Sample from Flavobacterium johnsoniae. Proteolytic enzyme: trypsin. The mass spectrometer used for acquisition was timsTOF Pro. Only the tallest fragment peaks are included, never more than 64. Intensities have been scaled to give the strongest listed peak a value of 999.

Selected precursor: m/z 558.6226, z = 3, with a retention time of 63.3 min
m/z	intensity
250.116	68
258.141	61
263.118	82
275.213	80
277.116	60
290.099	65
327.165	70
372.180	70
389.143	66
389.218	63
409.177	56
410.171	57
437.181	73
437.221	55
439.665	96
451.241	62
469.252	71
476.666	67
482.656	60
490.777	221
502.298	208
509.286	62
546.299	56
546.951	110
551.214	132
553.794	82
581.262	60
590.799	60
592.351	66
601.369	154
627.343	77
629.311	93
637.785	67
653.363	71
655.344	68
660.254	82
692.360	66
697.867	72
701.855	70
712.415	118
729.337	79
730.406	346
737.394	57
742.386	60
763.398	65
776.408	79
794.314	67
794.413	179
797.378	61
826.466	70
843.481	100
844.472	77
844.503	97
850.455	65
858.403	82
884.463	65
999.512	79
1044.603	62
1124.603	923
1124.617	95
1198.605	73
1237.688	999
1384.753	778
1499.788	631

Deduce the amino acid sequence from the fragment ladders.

The precursor ion at m/z 558.6226 carries charge 3+, so its neutral mass is 1672.846 Da.

y ions read from the C-terminal end; the starting point is water plus a proton (19.018):
y? 389.218: +370.200 = an open gap
y? 502.298: +113.080 = L/I
y? 601.369: +99.071 = V
y? 730.406: +129.037 = E
y? 843.481: +113.075 = L/I
y? 1124.603: +281.122 = an open gap
y? 1237.688: +113.085 = L/I
y? 1384.753: +147.065 = F
y? 1499.788: +115.035 = D
Between the last y ion and the whole peptide (MH+): 174.07 = a gap consistent with S + S

Putting the steps together: [gap 174.07]DFL[gap 281.122]LEVL[gap 370.200]. This is not a full sequence. Leu and Ile weigh the same, so both are written L.

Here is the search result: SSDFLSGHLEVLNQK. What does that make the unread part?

174.07: SS, 174.064 by calculation
281.122: SGH, 281.112 by calculation
370.200: NQK, 370.196 by calculation
Peptide mass: 1672.842 Da (calculated).

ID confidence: confident, 99%
Identified fragments:
y11 1237.688
y10 1124.603
y12 1384.753
y13 1499.788
y6 730.406
y8++ 490.777
y4 502.298
y5 601.369
y7 843.481
y10-H2O++ 553.794
y7-NH3 826.466
b3 290.099
y3 389.218
y2-NH3 258.141